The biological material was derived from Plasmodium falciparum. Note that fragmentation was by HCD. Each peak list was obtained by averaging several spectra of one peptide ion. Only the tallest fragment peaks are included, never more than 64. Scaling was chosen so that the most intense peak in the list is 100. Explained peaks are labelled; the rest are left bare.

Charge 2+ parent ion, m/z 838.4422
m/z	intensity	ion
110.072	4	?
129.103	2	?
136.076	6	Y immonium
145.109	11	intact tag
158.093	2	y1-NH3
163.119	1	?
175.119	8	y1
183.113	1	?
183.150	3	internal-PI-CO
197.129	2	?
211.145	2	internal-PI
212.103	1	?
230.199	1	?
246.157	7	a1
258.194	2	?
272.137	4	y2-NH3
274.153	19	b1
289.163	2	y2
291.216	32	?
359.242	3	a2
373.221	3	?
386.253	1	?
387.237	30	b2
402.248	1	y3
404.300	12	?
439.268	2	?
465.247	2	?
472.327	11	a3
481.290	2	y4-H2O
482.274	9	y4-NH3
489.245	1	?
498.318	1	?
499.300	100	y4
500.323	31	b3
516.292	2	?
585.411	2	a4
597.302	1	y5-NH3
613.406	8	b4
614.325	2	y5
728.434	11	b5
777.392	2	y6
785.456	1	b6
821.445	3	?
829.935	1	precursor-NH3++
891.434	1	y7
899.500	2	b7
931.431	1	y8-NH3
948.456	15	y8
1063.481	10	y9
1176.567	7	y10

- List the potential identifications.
  (+144.10)-ELLIDGNYDPINR
Est. probability: 99%
Could also be: none

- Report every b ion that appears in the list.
  b1, b2, b3, b4, b5, b6 and b7.

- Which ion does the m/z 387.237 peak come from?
  m/z 387.237, ion b2, the first 2 residues (EL), charge 1+.